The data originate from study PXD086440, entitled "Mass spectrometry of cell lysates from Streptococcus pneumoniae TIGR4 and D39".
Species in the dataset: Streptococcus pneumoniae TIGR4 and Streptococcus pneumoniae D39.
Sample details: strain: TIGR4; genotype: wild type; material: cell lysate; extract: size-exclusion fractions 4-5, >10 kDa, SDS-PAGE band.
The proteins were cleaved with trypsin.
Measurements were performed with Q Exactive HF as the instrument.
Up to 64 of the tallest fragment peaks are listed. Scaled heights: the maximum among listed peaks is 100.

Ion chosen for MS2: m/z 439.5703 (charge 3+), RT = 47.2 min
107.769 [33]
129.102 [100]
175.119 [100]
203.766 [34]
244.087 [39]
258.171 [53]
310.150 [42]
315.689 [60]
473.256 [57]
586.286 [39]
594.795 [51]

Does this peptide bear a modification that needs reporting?
The answer is no.

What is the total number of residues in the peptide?
11 residues in total.

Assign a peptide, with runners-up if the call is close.
KNESLDDALRR
How sure: very high
Other contenders: none found

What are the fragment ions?
m/z 175.119: y1
m/z 258.171: y4++
m/z 315.689: y5++
m/z 473.256: y8++
m/z 586.286: y10-NH3++
m/z 594.795: y10++

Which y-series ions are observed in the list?
y1, y4, y5, y8 and y10.

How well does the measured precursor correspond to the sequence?
Error in ppm: +3.5 (calculated m/z 439.5688).

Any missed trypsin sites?
2 found, after K1 and R10.

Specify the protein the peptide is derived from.
Small ribosomal subunit protein bS21 (rpsU, Q04JT6, Streptococcus pneumoniae), residues 8 to 18.